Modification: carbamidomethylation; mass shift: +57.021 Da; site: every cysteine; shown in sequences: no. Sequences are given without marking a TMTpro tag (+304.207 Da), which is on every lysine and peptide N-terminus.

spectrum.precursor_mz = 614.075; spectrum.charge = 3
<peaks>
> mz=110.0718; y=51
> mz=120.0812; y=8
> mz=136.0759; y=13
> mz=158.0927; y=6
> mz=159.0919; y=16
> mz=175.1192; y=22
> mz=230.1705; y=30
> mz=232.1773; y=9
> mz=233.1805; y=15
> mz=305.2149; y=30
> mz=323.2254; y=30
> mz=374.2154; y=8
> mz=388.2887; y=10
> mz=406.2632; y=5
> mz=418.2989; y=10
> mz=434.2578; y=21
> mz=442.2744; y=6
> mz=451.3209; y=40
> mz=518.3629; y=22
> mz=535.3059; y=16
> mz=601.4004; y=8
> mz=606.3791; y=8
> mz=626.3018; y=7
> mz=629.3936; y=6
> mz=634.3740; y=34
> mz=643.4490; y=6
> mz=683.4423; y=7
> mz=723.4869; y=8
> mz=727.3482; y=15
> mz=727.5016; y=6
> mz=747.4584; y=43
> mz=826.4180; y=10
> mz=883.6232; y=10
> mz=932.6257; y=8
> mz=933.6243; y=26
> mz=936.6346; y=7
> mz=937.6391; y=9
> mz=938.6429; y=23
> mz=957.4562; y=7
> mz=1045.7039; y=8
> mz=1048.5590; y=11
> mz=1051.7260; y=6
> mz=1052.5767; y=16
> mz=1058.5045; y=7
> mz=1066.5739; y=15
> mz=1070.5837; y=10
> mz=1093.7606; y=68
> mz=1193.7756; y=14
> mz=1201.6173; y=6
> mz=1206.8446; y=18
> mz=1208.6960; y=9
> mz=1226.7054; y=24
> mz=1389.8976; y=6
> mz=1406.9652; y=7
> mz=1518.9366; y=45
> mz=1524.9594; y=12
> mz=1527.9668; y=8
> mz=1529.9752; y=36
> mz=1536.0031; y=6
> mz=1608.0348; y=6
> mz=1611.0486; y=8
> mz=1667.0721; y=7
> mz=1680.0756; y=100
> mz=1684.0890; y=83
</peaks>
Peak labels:
451.3209: y1 +K
883.6232: y2 +K
1093.7606: y4 +PI
1206.8446: y5 +L
1406.9652: y7 +TV
434.2578: b1 +E
535.3059: b2 +T
634.3740: b3 +V
747.4584: b4 +L
1389.8976: b7 +PIK
406.2632: a1
606.3791: a3
643.4490: int(PIK)
305.2149: tag ion
First choice: ETVLPIKK
Est. probability: 0.99
Modified residues: only the fixed ones
Formula: C67[13C]21H153N13[15N]6O21
Calculated mass: 1839.2015 Da
Matched intensity: 27%
Bond coverage: 6 of 7
Protein: Methyl-CpG-binding protein 2 (MECP2, A0A9F5MRX6)
Residues: 237-244
Species: Python bivittatus
Measured neutral mass: 1839.203 Da
Order taken from the database: P5-I6

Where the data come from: Organism of origin: Python bivittatus. Sample details: material: heart ventricle tissue; mixed: pooled feeding timepoints (TMT multiplex). Enzymatic digestion was performed using trypsin. Instrument: Q Exactive HF-X. Fragment m/z values are singly charged equivalents where a charge could be assigned, and as recorded otherwise.